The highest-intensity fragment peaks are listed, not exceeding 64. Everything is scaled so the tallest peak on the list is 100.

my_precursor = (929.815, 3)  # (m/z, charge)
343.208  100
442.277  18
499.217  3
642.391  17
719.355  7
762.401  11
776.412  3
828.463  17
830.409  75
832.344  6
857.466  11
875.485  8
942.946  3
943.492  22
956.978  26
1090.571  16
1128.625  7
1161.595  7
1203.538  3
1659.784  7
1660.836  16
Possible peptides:
- GILLDTYVPGVPGGTGEAFDWSLVPAR, strong
Elemental formula: C129H195N31O38
Theoretical neutral mass: 2786.4279 Da
Bond coverage: 10 of 26
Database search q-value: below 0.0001
Order not shown by the fragments: G1-Y7, P9-V11, P12-E17, S22-L23, P25-R27
Peak identities: y3 (343.208); y4 (442.277); int(PGGTGE) (499.217); y6 (642.391); b7 (776.412); y7 (828.463); y16(2+) (830.409); b8-H2O (857.466); b8 (875.485); y8 (943.492); y19(2+) (956.978); y9 (1090.571); b11 (1128.625); y10 (1161.595)

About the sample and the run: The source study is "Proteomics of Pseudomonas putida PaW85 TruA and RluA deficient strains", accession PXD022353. The origin of the sample is Pseudomonas putida KT2440. Experimental condition: strain: PaW85 (KT2440 isogenic); material: whole cells; genotype: rluA deletion; medium: M9 glucose + casamino acids; time: mid-log phase. The protease used was trypsin. Mass spectrometer used: LTQ Orbitrap XL.